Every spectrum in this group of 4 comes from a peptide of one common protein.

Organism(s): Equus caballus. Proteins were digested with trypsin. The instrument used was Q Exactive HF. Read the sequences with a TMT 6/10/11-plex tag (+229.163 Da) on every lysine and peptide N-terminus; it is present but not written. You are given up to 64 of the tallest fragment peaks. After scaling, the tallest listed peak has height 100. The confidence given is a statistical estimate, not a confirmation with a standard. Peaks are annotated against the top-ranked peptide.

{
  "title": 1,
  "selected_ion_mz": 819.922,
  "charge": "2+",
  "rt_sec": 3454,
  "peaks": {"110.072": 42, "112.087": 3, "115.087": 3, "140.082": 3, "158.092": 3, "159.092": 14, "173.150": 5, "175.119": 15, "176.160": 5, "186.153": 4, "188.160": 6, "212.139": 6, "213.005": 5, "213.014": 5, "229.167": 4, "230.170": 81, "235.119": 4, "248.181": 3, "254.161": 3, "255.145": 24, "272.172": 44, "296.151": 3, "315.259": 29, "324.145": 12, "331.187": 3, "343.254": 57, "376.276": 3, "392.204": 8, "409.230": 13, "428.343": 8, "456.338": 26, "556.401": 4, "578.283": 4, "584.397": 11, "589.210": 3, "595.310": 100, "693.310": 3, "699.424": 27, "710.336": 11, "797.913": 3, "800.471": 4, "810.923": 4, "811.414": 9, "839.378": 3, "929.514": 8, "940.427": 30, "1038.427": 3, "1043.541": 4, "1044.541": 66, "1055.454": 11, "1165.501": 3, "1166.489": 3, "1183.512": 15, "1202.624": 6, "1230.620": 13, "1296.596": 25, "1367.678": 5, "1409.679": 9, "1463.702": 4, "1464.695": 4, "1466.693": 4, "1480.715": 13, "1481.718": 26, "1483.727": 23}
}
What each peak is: 595.310 = y4; 230.170 = cleaved tag; 1044.541 = b7; 343.254 = b1; 272.172 = y2; 110.072 = immonium H; 940.427 = y7; 315.259 = a1; 699.424 = b4; 456.338 = b2; 1296.596 = y10; 255.145 = y2-NH3; 1183.512 = y9; 175.119 = y1; 159.092 = immonium W; 1230.620 = b8; 409.230 = y3; 324.145 = internal WH; 1055.454 = y8; 710.336 = y5; 584.397 = b3; 811.414 = p-NH3++; 392.204 = y3-NH3; 929.514 = b6; 428.343 = a2; 1202.624 = a8; 1367.678 = b9; 578.283 = y4-NH3; 235.119 = internal HP; 800.471 = b5; 810.923 = p-H2O++; 556.401 = a3; 1165.501 = y9-H2O; 693.310 = y5-NH3; 296.151 = internal WH-CO; 1166.489 = y9-NH3; 112.087 = immonium R-NH3; 158.092 = y1-NH3; 254.161 = y2-H2O; 1038.427 = y8-NH3; 839.378 = y6
Best candidate: LIQDTEDWHPR (prob. 99%)

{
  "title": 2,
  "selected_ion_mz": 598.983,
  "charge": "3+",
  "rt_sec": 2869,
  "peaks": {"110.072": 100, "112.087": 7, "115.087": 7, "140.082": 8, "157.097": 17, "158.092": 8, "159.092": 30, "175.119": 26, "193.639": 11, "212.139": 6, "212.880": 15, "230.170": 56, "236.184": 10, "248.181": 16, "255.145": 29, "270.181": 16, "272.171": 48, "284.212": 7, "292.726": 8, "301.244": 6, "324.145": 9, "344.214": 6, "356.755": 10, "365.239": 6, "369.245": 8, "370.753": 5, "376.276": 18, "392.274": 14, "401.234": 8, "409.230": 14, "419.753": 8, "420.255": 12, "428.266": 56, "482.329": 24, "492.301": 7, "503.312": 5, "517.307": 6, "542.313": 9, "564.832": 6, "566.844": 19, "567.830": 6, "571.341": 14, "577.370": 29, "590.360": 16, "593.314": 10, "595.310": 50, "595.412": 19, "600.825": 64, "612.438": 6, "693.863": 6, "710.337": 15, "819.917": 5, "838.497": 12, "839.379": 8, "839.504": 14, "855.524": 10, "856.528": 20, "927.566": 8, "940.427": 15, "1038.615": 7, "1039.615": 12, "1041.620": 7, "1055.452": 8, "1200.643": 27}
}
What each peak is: 110.072 = immonium H; 600.825 = b8++; 428.266 = b5++; 230.170 = cleaved tag; 595.310 = y4; 272.171 = y2; 159.092 = immonium W; 255.145 = y2-NH3; 1200.643 = b8; 175.119 = y1; 482.329 = b2-NH3; 595.412 = b3-NH3; 710.337 = y5; 940.427 = y7; 409.230 = y3; 838.497 = b5-NH3; 193.639 = b1++; 855.524 = b5; 593.314 = p-NH3+++; 324.145 = internal WH; 158.092 = y1-NH3; 419.753 = b5-NH3++; 1055.452 = y8; 839.379 = y6; 112.087 = immonium R-NH3; 612.438 = b3; 693.863 = b9++; 370.753 = b4++
Best candidate: RLIQDTEDWHPR (prob. 99%)

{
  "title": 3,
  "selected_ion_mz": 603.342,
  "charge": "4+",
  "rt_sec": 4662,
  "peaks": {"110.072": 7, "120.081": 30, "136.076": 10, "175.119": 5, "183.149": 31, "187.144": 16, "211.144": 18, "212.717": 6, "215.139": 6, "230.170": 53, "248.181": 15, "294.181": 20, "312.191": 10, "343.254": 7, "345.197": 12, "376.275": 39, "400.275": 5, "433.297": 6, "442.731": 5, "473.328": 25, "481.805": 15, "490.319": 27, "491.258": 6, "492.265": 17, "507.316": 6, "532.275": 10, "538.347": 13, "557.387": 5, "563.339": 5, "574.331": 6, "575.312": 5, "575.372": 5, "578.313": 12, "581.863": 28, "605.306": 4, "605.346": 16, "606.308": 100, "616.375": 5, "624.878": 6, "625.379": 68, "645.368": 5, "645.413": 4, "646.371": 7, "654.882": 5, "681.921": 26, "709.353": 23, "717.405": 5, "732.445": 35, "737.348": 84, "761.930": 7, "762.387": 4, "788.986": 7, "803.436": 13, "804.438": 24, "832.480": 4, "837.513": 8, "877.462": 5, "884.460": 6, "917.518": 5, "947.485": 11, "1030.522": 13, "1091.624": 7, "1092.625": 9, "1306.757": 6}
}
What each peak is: 606.308 = b3; 737.348 = b4; 625.379 = y8++; 230.170 = cleaved tag; 376.275 = y1; 732.445 = y10++; 183.149 = internal PL-CO; 120.081 = immonium F; 581.863 = y7++; 490.319 = y3; 681.921 = y9++; 709.353 = a4; 294.181 = internal PLT-H2O; 211.144 = internal PL; 492.265 = b2; 187.144 = internal LT-CO; 605.346 = y4; 481.805 = y5++; 538.347 = y6++; 1030.522 = b7-H2O; 345.197 = b1; 578.313 = a3; 947.485 = b6; 312.191 = internal PLT; 837.513 = y12++; 788.986 = y11++; 433.297 = y2; 215.139 = internal LT; 616.375 = y8-H2O++; 645.413 = internal SSLK
Best candidate: DFNMPLTISSLKDGGK (prob. 99%)

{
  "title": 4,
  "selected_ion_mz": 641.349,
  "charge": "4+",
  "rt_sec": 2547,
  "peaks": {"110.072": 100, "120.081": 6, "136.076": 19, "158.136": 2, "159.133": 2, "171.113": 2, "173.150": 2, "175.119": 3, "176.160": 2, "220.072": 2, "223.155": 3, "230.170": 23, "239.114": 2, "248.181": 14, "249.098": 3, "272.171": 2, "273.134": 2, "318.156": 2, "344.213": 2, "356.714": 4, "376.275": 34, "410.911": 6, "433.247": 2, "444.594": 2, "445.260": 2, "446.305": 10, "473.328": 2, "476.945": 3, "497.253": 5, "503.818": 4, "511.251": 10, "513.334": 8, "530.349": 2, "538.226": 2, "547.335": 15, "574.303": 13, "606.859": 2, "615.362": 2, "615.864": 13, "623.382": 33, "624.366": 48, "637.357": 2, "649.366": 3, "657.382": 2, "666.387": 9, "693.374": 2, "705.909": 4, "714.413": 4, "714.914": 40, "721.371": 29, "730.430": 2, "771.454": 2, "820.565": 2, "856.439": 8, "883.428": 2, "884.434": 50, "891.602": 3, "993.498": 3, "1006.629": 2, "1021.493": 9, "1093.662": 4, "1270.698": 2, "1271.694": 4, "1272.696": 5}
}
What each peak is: 110.072 = immonium H; 884.434 = b5; 714.914 = y9++; 376.275 = y1; 721.371 = b4; 230.170 = cleaved tag; 136.076 = immonium Y; 547.335 = y6++; 574.303 = b3; 615.864 = y7++; 511.251 = b6++; 446.305 = y4++; 666.387 = y8++; 1021.493 = b6; 856.439 = a5; 410.911 = y7+++; 120.081 = immonium F; 1093.662 = y6; 705.909 = y9-H2O++; 503.818 = y5++; 476.945 = y9+++; 891.602 = y4; 993.498 = a6; 693.374 = a4; 239.114 = internal TH; 445.260 = b2; 1006.629 = y5; 344.213 = b1; 444.594 = y8+++; 820.565 = y3; 538.226 = internal PTHSD; 657.382 = y8-H2O++; 606.859 = y7-H2O++; 771.454 = y10++
Best candidate: NTEFYHIPTHSDASKK (prob. 99%)

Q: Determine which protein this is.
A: PDZ and LIM domain 5 (PDLIM5, A0A5F5PHG7).

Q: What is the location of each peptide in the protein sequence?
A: DFNMPLTISSLKDGGK (23-38), NTEFYHIPTHSDASKK (144-159), RLIQDTEDWHPR (160-171), LIQDTEDWHPR (161-171).

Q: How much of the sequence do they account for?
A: Coverage 7% (44/625 residues).